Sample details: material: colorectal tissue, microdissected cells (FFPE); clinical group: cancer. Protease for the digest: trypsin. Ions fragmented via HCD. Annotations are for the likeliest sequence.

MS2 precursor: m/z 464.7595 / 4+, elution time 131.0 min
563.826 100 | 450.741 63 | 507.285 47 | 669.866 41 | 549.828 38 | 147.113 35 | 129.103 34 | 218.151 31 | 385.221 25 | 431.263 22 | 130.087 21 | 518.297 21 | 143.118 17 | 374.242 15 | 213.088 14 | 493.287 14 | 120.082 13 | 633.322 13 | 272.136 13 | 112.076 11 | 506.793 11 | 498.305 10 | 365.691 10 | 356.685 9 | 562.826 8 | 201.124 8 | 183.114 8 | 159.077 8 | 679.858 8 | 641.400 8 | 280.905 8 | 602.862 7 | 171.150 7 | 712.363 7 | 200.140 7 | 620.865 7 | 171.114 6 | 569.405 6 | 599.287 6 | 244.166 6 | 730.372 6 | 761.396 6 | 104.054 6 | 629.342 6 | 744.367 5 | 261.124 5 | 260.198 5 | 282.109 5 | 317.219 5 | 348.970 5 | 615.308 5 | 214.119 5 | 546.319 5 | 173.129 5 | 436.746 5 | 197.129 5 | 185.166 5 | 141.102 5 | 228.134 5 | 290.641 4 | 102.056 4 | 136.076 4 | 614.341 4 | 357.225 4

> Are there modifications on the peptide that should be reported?
None.

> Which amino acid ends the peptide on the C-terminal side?
That is lysine (K).

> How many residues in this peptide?
Number of residues: 17.

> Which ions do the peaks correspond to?
b9(2+) (563.826); b7(2+) (450.741); b8(2+) (507.285); b11(2+) (669.866); y1 (147.113); y1-H2O (129.103); y2 (218.151); b3 (385.221); y5 (431.263); y1-NH3 (130.087); y6 (518.297); internal VA-CO (143.118); y4 (374.242); internal PD (213.088); y7 (633.322); b2 (272.136); b4 (498.305); y8(2+) (365.691); y8-H2O(2+) (356.685); y2-NH3 (201.124); y13(2+) (679.858); y8-H2O (712.363); y2-H2O (200.140); internal VA (171.114); y8 (730.372); b14-H2O(2+) (761.396); immonium M (104.054); b5 (629.342); b6 (744.367); y3 (317.219); y7-H2O (615.308); internal GGV (214.119); internal GVA (228.134); y12(2+) (614.341); a3 (357.225)

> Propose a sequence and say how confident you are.
#1 RDILMDRILPDSGGVAK, 99%